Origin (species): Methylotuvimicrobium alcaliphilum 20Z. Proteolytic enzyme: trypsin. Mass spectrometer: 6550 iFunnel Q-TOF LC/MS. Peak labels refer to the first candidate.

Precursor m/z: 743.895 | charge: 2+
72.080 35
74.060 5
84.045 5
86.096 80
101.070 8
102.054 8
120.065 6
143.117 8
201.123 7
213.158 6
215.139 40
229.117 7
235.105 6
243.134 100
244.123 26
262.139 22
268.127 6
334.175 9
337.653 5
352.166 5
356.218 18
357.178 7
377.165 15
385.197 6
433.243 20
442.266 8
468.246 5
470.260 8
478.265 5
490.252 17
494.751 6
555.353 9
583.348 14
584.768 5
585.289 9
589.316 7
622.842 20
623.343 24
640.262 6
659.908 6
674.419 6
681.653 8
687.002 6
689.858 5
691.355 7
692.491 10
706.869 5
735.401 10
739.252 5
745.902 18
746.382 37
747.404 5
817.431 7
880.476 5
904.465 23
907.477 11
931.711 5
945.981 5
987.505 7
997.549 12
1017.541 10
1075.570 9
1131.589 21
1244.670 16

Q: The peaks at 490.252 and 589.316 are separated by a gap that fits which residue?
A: Spacing 99.064 -> valine (V), residue mass 99.068.

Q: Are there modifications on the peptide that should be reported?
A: None.

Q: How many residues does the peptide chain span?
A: The peptide has 14 residues.

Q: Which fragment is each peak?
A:
y2+ 262.139
y3+ 377.165
y4+ 490.252
y5+ 589.316
y7+ 817.431
y8+ 904.465
y9+ 1017.541
y11+ 1131.589
y12+ 1244.670
y12++ 622.842
b2+ 243.134
b3+ 356.218
b5+ 470.260
b6+ 583.348
b10+ 997.549
b9-H2O+ 880.476
a2+ 215.139
a5+ 442.266
a6+ 555.353
precursor-NH3++ 735.401
int IS 201.123
int LV 213.158
int DL 229.117
int ELGG 357.178
imm(V) 72.080
imm(E-H2O) 84.045
imm(L/I) 86.096
imm(E) 102.054
y12++ 13C 623.343

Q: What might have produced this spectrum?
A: LELGGISDLVIDDK
Confidence: very likely